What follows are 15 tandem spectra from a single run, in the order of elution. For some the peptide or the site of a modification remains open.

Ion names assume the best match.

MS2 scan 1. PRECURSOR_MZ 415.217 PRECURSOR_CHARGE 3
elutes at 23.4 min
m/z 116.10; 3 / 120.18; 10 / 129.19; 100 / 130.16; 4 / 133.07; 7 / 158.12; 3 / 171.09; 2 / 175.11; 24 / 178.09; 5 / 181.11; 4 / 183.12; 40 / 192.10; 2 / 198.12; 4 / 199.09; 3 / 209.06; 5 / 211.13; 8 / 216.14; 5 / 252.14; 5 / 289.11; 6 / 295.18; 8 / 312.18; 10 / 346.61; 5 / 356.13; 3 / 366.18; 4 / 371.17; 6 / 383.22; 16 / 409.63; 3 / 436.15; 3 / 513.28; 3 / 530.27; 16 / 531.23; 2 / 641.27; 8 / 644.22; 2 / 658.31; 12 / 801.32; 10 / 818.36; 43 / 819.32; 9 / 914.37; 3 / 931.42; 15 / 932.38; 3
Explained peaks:
ion	m/z
y1 +R	175.11
y2 +H	312.18
y3 +A	383.22
y3^2	192.10
y4 +F	530.27
y5 +Q	658.31
y6 +C[Carbamidomethyl]	818.36
y7 +I	931.42
b2 +SK	216.14
y1-NH3	158.12
y3-NH3	366.18
y4-NH3	513.28
y5-NH3	641.27
y6-NH3	801.32
b2-H2O	198.12
imm. F	120.18
y4+i	531.23
y6+i	819.32
Rank 1: SKPIC[Carbamidomethyl]QFAHR (firm)
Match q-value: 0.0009

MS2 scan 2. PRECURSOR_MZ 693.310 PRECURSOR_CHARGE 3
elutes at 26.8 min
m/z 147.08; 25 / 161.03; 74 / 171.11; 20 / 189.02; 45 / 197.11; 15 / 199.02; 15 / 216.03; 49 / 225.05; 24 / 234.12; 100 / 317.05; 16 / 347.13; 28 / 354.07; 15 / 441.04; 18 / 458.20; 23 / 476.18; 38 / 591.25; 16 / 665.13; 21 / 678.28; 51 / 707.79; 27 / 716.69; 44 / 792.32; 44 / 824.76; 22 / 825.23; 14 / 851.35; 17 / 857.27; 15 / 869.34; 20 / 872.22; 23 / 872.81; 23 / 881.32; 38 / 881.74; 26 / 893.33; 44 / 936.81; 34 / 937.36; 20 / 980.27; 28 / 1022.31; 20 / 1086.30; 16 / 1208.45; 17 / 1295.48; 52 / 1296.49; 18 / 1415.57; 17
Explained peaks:
ion	m/z
y1 +K	147.08
y2 +S	234.12
y3 +L	347.13
y4 +E	476.18
y5 +D	591.25
y6 +S	678.28
y7 +N	792.32
y8 +T	893.33
y9 +E	1022.31
y10 +E[Carbamidomethyl]	1208.45
y11 +S	1295.48
y12^2 +H	716.69
y14^2 +TD	824.76
y15^2 +L	881.32
b2 +TS	189.02
b3 +Q	317.05
y4-H2O	458.20
y12-NH3	1415.57
y12-H2O^2	707.79
b2-H2O	171.11
b15-H2O^2	857.27
a2	161.03
y2-H2O or b4^2	216.03
y15-NH3^2 or y15-H2O^2	872.81
y11+i	1296.49
Rank 1: TSQLTDHSE[Carbamidomethyl]ETNSDELSK (tentative); TSQLTDH[Carbamidomethyl]SEETNSDELSK (speculative); TSQLTDHSEE[Carbamidomethyl]TNSDELSK (speculative)
The fragments leave the site open.

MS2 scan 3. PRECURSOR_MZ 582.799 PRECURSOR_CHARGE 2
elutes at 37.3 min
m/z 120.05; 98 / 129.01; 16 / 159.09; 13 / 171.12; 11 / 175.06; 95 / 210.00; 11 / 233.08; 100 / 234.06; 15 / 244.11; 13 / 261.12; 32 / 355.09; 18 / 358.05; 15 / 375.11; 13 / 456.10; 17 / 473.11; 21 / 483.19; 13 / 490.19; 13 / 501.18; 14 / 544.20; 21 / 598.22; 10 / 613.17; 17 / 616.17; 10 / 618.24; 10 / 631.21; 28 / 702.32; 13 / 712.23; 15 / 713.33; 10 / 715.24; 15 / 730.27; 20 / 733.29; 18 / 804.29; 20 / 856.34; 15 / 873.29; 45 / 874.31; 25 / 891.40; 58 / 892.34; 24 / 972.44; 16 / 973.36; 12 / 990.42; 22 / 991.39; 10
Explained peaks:
ion	m/z
y2 +VG	175.06
b2 +FI	261.12
b3 +N	375.11
b4 +D	490.19
b5 +K	618.24
b6 +D	733.29
b7 +A	804.29
b8 +S	891.40
b9 +V	990.42
b3-NH3	358.05
b4-NH3	473.11
b6-H2O	715.24
b8-H2O	873.29
b9-H2O	972.44
a2	233.08
b8+i	892.34
b9-H2O+i	973.36
b9+i	991.39
Rank 1: FINDKDASVVG (firm)
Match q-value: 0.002

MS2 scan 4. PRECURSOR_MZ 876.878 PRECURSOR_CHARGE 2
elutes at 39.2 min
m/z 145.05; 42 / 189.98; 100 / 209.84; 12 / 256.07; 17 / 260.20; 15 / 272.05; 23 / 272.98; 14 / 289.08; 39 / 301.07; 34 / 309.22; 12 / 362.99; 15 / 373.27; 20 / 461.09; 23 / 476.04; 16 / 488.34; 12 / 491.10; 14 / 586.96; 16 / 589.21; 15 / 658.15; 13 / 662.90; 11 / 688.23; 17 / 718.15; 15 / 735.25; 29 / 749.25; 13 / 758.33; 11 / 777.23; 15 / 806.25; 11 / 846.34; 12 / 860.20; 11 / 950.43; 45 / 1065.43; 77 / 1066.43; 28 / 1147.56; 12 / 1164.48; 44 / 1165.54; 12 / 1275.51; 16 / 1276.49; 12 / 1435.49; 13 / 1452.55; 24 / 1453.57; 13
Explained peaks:
ion	m/z
y2 +LK	260.20
y3 +L	373.27
y4 +D	488.34
y6 +C[Carbamidomethyl]S	735.25
y8 +SQ	950.43
y8^2	476.04
y9 +D	1065.43
y10 +V	1164.48
y12 +C[Carbamidomethyl]Q	1452.55
b2 +[Carbamidomethyl]-DQ	301.07
b3 +C[Carbamidomethyl]	461.09
b4 +Q	589.21
b5 +V	688.23
y7-NH3	846.34
y10-NH3	1147.56
y11-NH3	1275.51
y12-NH3	1435.49
a1	145.05
y9+i	1066.43
y10+i	1165.54
y11-NH3+i	1276.49
y12+i	1453.57
Rank 1: [Carbamidomethyl]-DQC[Carbamidomethyl]QVDSQC[Carbamidomethyl]SDLLK (fair); D[Carbamidomethyl]QC[Carbamidomethyl]QVDSQC[Carbamidomethyl]SDLLK (speculative)
The fragments leave the site open.

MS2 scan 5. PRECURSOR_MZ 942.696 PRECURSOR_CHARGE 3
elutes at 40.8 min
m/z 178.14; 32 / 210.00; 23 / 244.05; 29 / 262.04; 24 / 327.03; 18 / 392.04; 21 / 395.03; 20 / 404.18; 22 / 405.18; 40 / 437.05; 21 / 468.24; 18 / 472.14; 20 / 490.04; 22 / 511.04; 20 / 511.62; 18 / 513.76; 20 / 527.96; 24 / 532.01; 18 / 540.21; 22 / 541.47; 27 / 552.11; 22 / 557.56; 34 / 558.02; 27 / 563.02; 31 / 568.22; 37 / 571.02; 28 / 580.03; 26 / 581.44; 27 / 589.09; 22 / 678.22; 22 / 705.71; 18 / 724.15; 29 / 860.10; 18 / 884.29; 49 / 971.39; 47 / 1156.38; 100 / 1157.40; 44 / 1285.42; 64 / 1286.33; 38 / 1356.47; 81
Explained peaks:
ion	m/z
y3 +TER	405.18
y4 +Y	568.22
y6 +GV	724.15
y7 +C[Carbamidomethyl]	884.29
y8 +S	971.39
y10 +GQ	1156.38
y11 +E	1285.42
y12 +A	1356.47
b5	558.02
b5-H2O	540.21
b7-H2O	860.10
y10+i	1157.40
Rank 1: [Carbamidomethyl]-EPGC[Carbamidomethyl]GC[Carbamidomethyl]C[Carbamidomethyl]M[Oxidation]TC[Carbamidomethyl]ALAEGQSC[Carbamidomethyl]GVYTER (speculative); E[Carbamidomethyl]PGC[Carbamidomethyl]GC[Carbamidomethyl]C[Carbamidomethyl]M[Oxidation]TC[Carbamidomethyl]ALAEGQSC[Carbamidomethyl]GVYTER (speculative)
The fragments leave the site open.

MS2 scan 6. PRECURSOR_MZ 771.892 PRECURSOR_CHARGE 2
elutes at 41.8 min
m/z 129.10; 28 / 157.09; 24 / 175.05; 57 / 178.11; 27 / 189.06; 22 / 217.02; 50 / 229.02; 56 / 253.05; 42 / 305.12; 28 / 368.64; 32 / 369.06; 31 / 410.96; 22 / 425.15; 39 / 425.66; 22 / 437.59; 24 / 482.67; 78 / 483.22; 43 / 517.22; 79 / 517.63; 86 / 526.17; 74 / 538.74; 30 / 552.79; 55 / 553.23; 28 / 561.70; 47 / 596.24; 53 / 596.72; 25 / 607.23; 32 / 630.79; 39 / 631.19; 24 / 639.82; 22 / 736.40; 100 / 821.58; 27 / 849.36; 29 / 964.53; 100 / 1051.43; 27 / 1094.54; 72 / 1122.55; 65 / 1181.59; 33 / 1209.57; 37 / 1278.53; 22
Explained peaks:
ion	m/z
b5	607.23
b6 +E	736.40
b7 +L	849.36
b8 +D	964.53
b9 +S	1051.43
b10 +A	1122.55
b11 +S	1209.57
b2-NH3	253.05
b12-H2O	1278.53
b12-H2O^2	639.82
Rank 1: IRISHELDSASSEV (firm)
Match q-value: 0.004

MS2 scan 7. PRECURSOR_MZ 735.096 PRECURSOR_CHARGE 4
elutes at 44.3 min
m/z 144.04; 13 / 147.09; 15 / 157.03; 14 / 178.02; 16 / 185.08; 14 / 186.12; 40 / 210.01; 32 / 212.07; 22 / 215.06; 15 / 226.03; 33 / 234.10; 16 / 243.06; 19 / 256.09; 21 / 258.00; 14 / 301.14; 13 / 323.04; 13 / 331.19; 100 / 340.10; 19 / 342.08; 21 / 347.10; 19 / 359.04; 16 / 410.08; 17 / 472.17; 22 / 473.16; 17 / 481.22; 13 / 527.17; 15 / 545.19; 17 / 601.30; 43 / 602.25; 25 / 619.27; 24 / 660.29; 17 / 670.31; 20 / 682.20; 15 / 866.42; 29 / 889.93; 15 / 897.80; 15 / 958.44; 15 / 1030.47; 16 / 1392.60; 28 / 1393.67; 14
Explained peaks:
ion	m/z
y1 +K	147.09
y2 +S	234.10
y3 +P	331.19
y5 +TL	545.19
y6 +N[Deamidated]	660.29
y9 +NKQ	1030.47
b5	619.27
b8 +PQN	958.44
b2-H2O	212.07
b4-H2O	472.17
b5-H2O	601.30
Rank 1: QTFLEPQNSVSSEETDDNKQN[Deamidated]TLPSK (fair); QTFLEPQNSVSSEETDDN[Deamidated]KQNTLPSK (speculative)
The fragments leave the site open.

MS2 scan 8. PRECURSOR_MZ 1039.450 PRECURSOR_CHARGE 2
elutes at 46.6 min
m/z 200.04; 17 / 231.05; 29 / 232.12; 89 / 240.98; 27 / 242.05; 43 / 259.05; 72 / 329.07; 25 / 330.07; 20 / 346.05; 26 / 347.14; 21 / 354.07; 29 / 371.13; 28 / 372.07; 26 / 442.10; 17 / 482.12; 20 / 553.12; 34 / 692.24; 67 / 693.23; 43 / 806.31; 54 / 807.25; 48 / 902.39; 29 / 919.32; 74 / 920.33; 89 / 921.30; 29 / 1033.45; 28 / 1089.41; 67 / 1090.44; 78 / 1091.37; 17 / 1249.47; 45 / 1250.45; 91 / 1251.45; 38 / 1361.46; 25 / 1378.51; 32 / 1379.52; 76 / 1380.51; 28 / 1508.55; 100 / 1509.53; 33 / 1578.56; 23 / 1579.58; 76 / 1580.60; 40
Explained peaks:
ion	m/z
y2 +GR	232.12
y3 +N	346.05
y6 +GC[Carbamidomethyl]E	692.24
y7 +N	806.31
y8 +L	919.32
y10 +GI	1089.41
y11 +C[Carbamidomethyl]	1249.47
y12 +E	1378.51
y14 +AE	1578.56
b2 +EE	259.05
y3-NH3	329.07
y8-NH3	902.39
y12-NH3	1361.46
b2-H2O	240.98
b3-H2O	354.07
b4-H2O	482.12
b5-H2O	553.12
a2	231.05
Rank 1: EELQAEEC[Carbamidomethyl]GILNGC[Carbamidomethyl]ENGR (firm)
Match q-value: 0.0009

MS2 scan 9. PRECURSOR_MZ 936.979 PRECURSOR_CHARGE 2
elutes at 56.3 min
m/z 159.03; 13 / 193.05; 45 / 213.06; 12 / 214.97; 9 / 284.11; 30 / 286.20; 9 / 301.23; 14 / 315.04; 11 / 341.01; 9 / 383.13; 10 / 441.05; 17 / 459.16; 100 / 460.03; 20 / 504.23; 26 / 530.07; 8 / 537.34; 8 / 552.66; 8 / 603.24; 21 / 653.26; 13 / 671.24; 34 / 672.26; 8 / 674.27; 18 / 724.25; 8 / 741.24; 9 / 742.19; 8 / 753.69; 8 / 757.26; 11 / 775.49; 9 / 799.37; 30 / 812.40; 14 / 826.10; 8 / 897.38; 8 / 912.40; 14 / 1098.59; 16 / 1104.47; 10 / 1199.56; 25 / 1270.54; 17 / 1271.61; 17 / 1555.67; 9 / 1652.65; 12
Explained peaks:
ion	m/z
y4	459.16
y6 +PD	671.24
y7 +K	799.37
y8 +L	912.40
y9 +W	1098.59
y10 +T	1199.56
y11 +A	1270.54
y14 +DAV	1555.67
y15 +P	1652.65
b4	504.23
b5 +V	603.24
b6 +A	674.27
y6-H2O	653.26
b7-H2O	757.26
a1	193.05
a11	1271.61
imm. W	159.03
y4+i	460.03
y6+i	672.26
Rank 1: [Carbamidomethyl]-YPDAVATWLKPDPSQK (good)
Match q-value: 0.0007

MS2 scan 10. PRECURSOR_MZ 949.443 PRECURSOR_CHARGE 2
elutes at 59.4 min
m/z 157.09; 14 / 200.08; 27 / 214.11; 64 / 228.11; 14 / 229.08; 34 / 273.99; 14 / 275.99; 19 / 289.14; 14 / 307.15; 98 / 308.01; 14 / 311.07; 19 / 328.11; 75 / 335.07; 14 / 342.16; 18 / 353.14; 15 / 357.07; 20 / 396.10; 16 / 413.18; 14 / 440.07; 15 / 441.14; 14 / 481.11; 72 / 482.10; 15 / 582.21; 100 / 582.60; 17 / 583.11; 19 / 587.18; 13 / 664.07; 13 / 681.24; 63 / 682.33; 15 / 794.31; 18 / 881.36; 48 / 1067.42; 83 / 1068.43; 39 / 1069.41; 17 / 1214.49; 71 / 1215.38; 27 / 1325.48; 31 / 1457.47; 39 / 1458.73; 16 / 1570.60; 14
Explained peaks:
ion	m/z
y2 +C[Carbamidomethyl]K	307.15
y6	794.31
y7 +S	881.36
y9 +GE	1067.42
y10 +F	1214.49
y12 +DQ	1457.47
y13 +L	1570.60
b2 +VN	214.11
b3 +N	328.11
y2-H2O	289.14
y11-NH3	1325.48
b3-NH3	311.07
a4	413.18
y9+i	1068.43
y10+i	1215.38
Rank 1: VNNLDQFGESVVTM[Carbamidomethyl]C[Carbamidomethyl]K (fair)

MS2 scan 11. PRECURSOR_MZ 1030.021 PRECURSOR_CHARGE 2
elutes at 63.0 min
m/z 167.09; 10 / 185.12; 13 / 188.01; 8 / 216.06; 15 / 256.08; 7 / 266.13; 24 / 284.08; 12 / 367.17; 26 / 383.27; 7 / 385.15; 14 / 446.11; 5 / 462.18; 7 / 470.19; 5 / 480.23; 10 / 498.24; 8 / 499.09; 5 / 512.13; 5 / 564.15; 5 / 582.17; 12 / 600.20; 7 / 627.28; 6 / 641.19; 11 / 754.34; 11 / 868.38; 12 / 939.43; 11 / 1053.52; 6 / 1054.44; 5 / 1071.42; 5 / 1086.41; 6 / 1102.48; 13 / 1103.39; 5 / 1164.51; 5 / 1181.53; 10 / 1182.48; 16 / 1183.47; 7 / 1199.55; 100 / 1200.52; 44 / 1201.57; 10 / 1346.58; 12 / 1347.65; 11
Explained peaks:
ion	m/z
y4	446.11
y10	1102.48
y11 +P	1199.55
y12 +F	1346.58
b2 +[Carbamidomethyl]-SA	216.06
y11-H2O	1181.53
y11-NH3	1182.48
b6-H2O	582.17
b9-H2O	939.43
a2	188.01
y10+i	1103.39
y11-NH3+i	1183.47
y11+i	1200.52
y12+i	1347.65
Rank 1: [Carbamidomethyl]-SAPSVTLFPPSTEELNANK (speculative)

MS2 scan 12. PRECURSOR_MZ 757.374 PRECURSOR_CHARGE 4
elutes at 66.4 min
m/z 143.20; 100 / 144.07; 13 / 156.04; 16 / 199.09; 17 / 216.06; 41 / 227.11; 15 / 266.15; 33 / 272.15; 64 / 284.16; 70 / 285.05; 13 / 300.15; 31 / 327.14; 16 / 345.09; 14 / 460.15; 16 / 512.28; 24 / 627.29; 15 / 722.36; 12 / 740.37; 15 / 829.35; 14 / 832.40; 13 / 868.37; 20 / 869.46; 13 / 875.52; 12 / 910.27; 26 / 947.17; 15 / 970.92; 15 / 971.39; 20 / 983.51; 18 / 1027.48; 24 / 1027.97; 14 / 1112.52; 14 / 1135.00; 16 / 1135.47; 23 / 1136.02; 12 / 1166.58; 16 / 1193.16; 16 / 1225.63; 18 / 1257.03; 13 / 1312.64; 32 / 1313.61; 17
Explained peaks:
ion	m/z
y2 +HK	284.16
y4 +LD	512.28
y5 +D	627.29
y6 +L	740.37
y7 +K	868.37
y8 +D	983.51
y9 +E	1112.52
y10 +L	1225.63
y11 +S	1312.64
y16^2	971.39
y17^2 +L	1027.48
y21^2	1257.03
b2 +[Carbamidomethyl]-IE	300.15
y2-H2O	266.15
a1	143.20
a2	272.15
y19^2 or b19-H2O^2	1135.00
y7+i	869.46
y11+i	1313.61
Rank 1: [Carbamidomethyl]-IESQENSKLSQEFHSLEDKLDLDHK (tentative); IE[Carbamidomethyl]SQENSKLSQEFHSLEDKLDLDHK (speculative)
The fragments leave the site open.

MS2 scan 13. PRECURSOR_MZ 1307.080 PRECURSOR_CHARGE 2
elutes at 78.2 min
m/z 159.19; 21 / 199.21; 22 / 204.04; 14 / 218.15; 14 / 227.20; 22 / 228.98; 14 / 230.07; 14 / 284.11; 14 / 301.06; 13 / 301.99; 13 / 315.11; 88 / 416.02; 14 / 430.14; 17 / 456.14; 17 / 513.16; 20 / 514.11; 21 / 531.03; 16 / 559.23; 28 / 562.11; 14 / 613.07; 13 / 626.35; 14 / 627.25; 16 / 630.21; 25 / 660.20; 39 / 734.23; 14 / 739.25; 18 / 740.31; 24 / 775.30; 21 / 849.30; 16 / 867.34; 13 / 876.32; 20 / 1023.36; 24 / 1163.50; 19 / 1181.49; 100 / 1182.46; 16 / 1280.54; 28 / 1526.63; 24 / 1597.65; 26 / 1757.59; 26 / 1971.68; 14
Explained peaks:
ion	m/z
y2 +AK	218.15
y3 +P	315.11
y4 +D	430.14
y5 +E	559.23
y6 +T	660.20
y7 +D	775.30
y8 +T	876.32
y9 +F	1023.36
y11 +GT	1181.49
y12 +V	1280.54
y14 +DM	1526.63
y15 +A	1597.65
y16 +C[Carbamidomethyl]	1757.59
y18 +DV	1971.68
b2 +LL	227.20
b4 +NN[Deamidated]	456.14
y11-H2O	1163.50
b6-H2O	739.25
b6-NH3	740.31
a2	199.21
imm. W	159.19
y11+i	1182.46
Rank 1: LLNN[Deamidated]WDVC[Carbamidomethyl]ADMVGTFTDTEDPAK (tentative); LLN[Deamidated]NWDVC[Carbamidomethyl]ADMVGTFTDTEDPAK (tentative)
The fragments leave the site open.

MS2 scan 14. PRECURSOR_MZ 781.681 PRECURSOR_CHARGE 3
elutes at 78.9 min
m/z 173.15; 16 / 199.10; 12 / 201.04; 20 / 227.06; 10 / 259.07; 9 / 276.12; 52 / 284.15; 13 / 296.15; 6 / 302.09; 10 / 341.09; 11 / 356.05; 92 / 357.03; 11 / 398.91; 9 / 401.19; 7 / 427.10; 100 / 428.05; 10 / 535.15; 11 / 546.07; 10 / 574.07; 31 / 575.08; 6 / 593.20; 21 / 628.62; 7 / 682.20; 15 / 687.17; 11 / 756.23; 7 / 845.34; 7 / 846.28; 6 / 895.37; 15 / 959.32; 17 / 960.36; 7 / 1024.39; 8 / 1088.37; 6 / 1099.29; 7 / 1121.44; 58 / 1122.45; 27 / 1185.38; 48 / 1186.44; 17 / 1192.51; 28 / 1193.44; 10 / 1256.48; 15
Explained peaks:
ion	m/z
y2 +TR	276.12
y5 +GSD	535.15
y6 +M[Oxidation]	682.20
y7 +Y	845.34
y8 +N	959.32
y9 +E	1088.37
y10 +P	1185.38
y10^2	593.20
y11 +A	1256.48
y11^2	628.62
b3 +C[Pyro-carbamidomethyl]DP	356.05
b4 +A	427.10
b5 +F	574.07
b6 +L	687.17
b7-H2O	756.23
a5	546.07
y2-NH3 or b2	259.07
b3+i	357.03
b4+i	428.05
b5+i	575.08
y10+i	1186.44
Rank 1: C[Pyro-carbamidomethyl]DPAFLSITVAPENYM[Oxidation]GSDTR (fair)

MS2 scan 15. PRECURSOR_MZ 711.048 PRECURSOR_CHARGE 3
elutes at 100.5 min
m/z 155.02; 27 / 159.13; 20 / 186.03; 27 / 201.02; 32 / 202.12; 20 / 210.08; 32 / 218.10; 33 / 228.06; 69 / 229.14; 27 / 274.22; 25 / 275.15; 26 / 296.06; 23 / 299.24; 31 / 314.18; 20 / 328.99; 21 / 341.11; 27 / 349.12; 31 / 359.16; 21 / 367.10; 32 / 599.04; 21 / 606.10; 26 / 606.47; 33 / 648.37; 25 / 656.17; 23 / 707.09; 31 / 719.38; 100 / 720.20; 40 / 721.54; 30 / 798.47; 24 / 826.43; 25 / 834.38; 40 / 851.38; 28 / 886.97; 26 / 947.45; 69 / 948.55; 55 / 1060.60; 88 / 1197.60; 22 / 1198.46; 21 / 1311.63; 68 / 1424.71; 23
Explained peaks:
ion	m/z
y5^2	275.15
y6 +G	606.47
y7 +I	719.38
y8 +D	834.38
y9 +I	947.45
y10 +L	1060.60
y11 +H	1197.60
y11^2	599.04
y12 +N	1311.63
y12^2	656.17
y13 +L	1424.71
y15^2 +NY	851.38
y16^2 +A	886.97
b3 +[Carbamidomethyl]-STI	359.16
b12^2	707.09
b2-H2O	228.06
b3-H2O	341.11
a2	218.10
y7+i	720.20
Rank 1: [Carbamidomethyl]-STIANYLNHLIDIGVAGFR (fair)

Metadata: Digestion: trypsin. For these spectra the fragmentation method was HCD. Expect fragment mass errors of up to 0.5 m/z.